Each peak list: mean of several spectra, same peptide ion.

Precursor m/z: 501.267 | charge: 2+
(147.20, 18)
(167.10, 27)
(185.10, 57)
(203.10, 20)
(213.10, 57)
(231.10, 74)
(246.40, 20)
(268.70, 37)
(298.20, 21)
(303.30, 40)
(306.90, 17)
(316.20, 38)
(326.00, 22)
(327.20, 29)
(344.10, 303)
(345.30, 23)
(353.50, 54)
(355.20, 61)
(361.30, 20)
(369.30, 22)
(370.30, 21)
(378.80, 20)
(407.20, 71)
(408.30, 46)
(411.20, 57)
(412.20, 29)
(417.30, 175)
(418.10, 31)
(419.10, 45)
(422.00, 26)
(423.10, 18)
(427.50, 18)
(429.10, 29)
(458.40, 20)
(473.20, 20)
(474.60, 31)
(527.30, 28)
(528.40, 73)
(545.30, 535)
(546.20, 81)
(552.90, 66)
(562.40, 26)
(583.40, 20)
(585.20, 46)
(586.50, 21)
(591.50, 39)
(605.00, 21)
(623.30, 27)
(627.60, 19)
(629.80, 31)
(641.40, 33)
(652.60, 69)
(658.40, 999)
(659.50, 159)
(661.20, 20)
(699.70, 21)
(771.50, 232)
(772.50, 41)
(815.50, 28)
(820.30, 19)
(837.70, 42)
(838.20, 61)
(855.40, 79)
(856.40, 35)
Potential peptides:
#1 DDILQNGVK (99%)
Elemental formula: C42H72N12O16 | Matched intensity: 67% | Cleavages seen: 6 of 8 | From protein: Nucleoporin nup189 (nup189, Q9UTK4) | Species: Schizosaccharomyces pombe | Order taken from the database: G7-V8
Peaks accounted for:
(147.20, 18) y1
(167.10, 27) ?
(185.10, 57) ?
(203.10, 20) a2
(213.10, 57) b2-H2O
(231.10, 74) b2
(246.40, 20) ?
(268.70, 37) ?
(298.20, 21) ?
(303.30, 40) y3
(306.90, 17) ?
(316.20, 38) a3
(326.00, 22) ?
(327.20, 29) ?
(344.10, 303) b3
(345.30, 23) ?
(353.50, 54) ?
(355.20, 61) ?
(361.30, 20) ?
(369.30, 22) ?
(370.30, 21) ?
(378.80, 20) ?
(407.20, 71) ?
(408.30, 46) ?
(411.20, 57) ?
(412.20, 29) ?
(417.30, 175) y4
(418.10, 31) y4 13C
(419.10, 45) ?
(422.00, 26) ?
(423.10, 18) ?
(427.50, 18) ?
(429.10, 29) ?
(458.40, 20) ?
(473.20, 20) ?
(474.60, 31) ?
(527.30, 28) y5-H2O
(528.40, 73) ?
(545.30, 535) y5
(546.20, 81) y5 13C
(552.90, 66) ?
(562.40, 26) ?
(583.40, 20) ?
(585.20, 46) b5
(586.50, 21) ?
(591.50, 39) ?
(605.00, 21) ?
(623.30, 27) ?
(627.60, 19) ?
(629.80, 31) ?
(641.40, 33) y6-NH3
(652.60, 69) ?
(658.40, 999) y6
(659.50, 159) y6 13C
(661.20, 20) ?
(699.70, 21) ?
(771.50, 232) y7
(772.50, 41) y7 13C
(815.50, 28) ?
(820.30, 19) ?
(837.70, 42) ?
(838.20, 61) ?
(855.40, 79) b8
(856.40, 35) b8 13C

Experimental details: The sample was prepared from Schizosaccharomyces pombe. Fragmentation by CID. Fragments were measured at unit resolution, so match them within 0.5 m/z.